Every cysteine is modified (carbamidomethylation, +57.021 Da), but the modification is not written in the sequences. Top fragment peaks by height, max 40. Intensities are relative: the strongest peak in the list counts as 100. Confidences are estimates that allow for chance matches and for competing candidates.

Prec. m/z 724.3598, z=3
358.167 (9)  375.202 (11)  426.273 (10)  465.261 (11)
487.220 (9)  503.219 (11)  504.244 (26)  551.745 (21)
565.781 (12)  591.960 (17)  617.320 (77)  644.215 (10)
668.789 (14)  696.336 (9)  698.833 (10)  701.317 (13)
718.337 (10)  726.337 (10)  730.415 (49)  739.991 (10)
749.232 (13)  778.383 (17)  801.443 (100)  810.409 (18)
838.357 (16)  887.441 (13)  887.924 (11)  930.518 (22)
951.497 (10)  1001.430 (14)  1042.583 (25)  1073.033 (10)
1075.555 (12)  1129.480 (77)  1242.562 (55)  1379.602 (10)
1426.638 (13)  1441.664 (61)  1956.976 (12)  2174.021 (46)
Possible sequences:
- SQTDKDYYQLQAILEAER | 0.99
Mods: none
Molecular formula: C94H147N25O34
Mass error: +1.5 ppm
Explained intensity: 61%
Backbone bonds with an ion: 9 of 17
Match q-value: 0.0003
From protein: Rho-associated protein kinase 1 (ROCK1, Q13464)
Taxon: Homo sapiens
Precursor neutral mass: 2170.058 Da
Order not fixed by the main ion series: S1-Y7, A16-R18
Annotation: 358.17 -> y3-NH3+, 375.20 -> y3+, 426.27 -> int LQAI, 465.26 -> y8++, 487.22 -> y4-NH3+, 504.24 -> y4+, 617.32 -> y5+, 730.42 -> y6+, 801.44 -> y7+, 838.36 -> b7+, 1001.43 -> b8+, 1042.58 -> y9+, 1129.48 -> b9+, 1242.56 -> b10+, 1441.66 -> b12+

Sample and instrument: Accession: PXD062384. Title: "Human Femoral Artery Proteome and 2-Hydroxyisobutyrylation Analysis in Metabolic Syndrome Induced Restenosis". The origin of the sample is Homo sapiens. enzyme=trypsin. Instrument | timsTOF Pro. Fragments with a clear isotope pattern were recalculated as singly charged ions.